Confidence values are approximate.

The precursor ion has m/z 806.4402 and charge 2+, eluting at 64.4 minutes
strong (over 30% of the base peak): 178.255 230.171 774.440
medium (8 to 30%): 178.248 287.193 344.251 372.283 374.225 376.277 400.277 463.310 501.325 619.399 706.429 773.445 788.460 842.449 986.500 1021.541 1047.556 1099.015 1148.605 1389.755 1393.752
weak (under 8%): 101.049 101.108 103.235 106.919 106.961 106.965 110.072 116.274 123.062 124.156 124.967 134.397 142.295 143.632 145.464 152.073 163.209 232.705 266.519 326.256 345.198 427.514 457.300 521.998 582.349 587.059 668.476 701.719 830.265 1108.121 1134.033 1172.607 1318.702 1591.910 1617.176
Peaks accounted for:
- precursor-CH4SO^2, 774.440
- whole tag, 230.171
- a2, 372.283
- b1, 287.193
- b2, 400.277
- b6-CH4SO, 842.449
- y2, 463.310
- y1, 376.277
- y9-CH4SO, 1148.605
- b3, 501.325
- y8-CH4SO, 1047.556
- y4, 619.399
- b8-CH4SO, 986.500
- y5, 706.429
- b10-CH4SO, 1172.607
Putative IDs:
1) [TMT6plex]-GITM[Oxidation]EESGVSK[TMT6plex], probability 0.99
Modified residues: a TMT 6/10/11-plex tag on the N-terminus, oxidation on M4 and a TMT 6/10/11-plex tag on K11
Monoisotopic mass: 1610.8591 Da
Share of listed intensity explained: 47%
Observed mass: 1610.866 Da
Cleavage: one end was not made by the enzyme
Residues whose order the peaks leave open: M4-E6, G8-V9

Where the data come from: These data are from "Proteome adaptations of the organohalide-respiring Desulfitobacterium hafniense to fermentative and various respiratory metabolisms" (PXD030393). The origin of the sample is Desulfitobacterium hafniense DCB-2. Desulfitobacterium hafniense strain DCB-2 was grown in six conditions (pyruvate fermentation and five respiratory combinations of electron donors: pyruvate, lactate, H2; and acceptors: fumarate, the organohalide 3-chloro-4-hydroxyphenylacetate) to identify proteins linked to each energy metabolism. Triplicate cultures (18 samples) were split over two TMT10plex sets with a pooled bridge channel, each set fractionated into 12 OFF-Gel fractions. Protein digestion was performed with trypsin. Precursors were fragmented using HCD; instrument: Orbitrap Fusion Lumos.